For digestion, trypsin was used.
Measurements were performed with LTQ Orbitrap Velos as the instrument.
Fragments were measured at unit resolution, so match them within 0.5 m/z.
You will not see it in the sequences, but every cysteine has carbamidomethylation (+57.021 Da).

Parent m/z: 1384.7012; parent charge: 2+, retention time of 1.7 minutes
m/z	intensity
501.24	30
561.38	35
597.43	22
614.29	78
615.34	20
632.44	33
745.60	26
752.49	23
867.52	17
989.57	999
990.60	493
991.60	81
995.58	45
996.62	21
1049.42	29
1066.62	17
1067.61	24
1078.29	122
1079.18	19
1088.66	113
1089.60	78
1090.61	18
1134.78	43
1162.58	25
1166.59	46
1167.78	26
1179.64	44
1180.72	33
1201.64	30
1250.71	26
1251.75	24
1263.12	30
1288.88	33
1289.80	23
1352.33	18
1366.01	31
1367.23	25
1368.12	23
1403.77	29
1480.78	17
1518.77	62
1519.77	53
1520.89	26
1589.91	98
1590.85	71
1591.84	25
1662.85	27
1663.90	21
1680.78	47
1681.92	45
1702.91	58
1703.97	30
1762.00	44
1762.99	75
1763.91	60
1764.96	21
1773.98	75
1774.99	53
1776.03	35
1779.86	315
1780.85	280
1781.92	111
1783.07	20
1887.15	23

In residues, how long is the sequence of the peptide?
26 residues long.

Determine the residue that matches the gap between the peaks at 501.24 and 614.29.
A difference of 113.05 is observed; it matches leucine or isoleucine (L/I), residue mass 113.08.

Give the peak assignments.
501.24: b(4); 561.38: y(5); 597.43: b(5)-17; 614.29: b(5); 632.44: y(6); 745.60: y(7); 989.57: y(9); 990.60: y(9) 13C; 995.58: b(9); 996.62: b(9) 13C; 1049.42: b(10)-17; 1066.62: b(10); 1078.29: y(21)^2; 1088.66: y(10); 1089.60: y(10) 13C; 1134.78: y(22)^2; 1162.58: b(11)-17; 1179.64: b(11); 1180.72: b(11) 13C; 1201.64: y(11); 1250.71: b(12); 1251.75: b(12) 13C; 1288.88: y(12); 1289.80: y(12) 13C; 1403.77: y(13); 1480.78: b(14); 1518.77: y(14); 1519.77: y(14) 13C; 1589.91: y(15); 1590.85: y(15) 13C; 1662.85: b(16)-18; 1680.78: b(16); 1681.92: b(16) 13C; 1702.91: y(16); 1703.97: y(16) 13C; 1762.00: b(17)-18; 1762.99: b(17)-17; 1763.91: b(17)-17 13C; 1773.98: y(17); 1774.99: y(17) 13C; 1779.86: b(17); 1780.85: b(17) 13C; 1887.15: y(18)

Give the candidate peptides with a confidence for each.
DEQQIPGNIALADDSLVPFLAGETVR (99%)

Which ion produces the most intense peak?
The m/z 989.57 peak is y(9), meaning the last 9 residues (PFLAGETVR), charge 1+.

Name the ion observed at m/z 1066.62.
The peak at m/z 1066.62 is the ion b(10), which here means the first 10 residues (DEQQIPGNIA), charge 1+.

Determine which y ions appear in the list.
y5, y6, y7, y9, y10, y11, y12, y13, y14, y15, y16, y17, y18, y21 and y22.